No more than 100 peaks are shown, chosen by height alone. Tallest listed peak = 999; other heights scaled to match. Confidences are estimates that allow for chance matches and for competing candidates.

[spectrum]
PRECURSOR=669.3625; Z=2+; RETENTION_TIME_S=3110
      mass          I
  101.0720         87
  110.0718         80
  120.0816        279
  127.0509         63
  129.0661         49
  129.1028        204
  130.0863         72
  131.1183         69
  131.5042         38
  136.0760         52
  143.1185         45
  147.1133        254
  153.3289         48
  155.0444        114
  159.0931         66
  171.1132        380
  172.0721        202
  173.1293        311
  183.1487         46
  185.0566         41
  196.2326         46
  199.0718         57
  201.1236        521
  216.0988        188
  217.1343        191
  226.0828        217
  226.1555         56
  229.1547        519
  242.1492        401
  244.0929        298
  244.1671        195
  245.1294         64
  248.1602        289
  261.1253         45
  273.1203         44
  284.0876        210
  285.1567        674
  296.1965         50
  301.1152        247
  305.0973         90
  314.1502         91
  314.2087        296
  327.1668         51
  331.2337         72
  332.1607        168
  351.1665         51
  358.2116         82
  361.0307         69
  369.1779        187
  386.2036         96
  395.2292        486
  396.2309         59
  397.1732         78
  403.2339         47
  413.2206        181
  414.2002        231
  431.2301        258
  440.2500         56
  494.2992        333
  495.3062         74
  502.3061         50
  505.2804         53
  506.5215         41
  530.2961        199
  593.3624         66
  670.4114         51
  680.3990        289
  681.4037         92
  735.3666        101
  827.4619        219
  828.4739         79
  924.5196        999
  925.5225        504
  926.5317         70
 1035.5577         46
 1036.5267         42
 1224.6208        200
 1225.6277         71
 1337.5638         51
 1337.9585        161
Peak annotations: 120.0816 is Imm-F, 129.1028 is y1-H2O, 130.0863 is y1-NH3, 143.1185 is a2, 147.1133 is y1, 171.1132 is b2, 172.0721 is internal GN, 216.0988 is internal NE-CO, 217.1343 is internal PF-CO, 226.0828 is internal NE-H2O, 244.0929 is internal NE, 245.1294 is internal PF, 248.1602 is y2, 285.1567 is b3, 301.1152 is internal GNE, 314.1502 is internal PFS-H2O, 332.1607 is internal PFS, 386.2036 is a4, 395.2292 is y3, 396.2309 is y3 M+1, 397.1732 is b4-NH3, 414.2002 is b4, 431.2301 is internal PFSV, 494.2992 is y4, 495.3062 is y4 M+1, 530.2961 is internal PFSVV, 593.3624 is y5, 680.3990 is y6, 681.4037 is y6 M+1, 827.4619 is y7, 924.5196 is y8, 925.5225 is y8 M+1, 926.5317 is y8 M+2, 1035.5577 is y9-H2O, 1036.5267 is y9-NH3, 1224.6208 is y11, 1225.6277 is y11 M+1
Suggested sequence: IGNEPFSVVFTK
Certainty: 0.99
Modifications: none | Error: +5.8 ppm | Intensity explained: 62% | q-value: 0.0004 | Neutral mass: 1336.710 Da | Order not fixed by the main ion series: none

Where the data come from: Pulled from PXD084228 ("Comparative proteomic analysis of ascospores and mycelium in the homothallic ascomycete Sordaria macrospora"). Material from Sordaria macrospora was analysed. Experimental condition: genotype: wild type; medium: SWG medium. The proteins had been digested by trypsin. Precursors were fragmented using HCD; instrument: Q Exactive HF.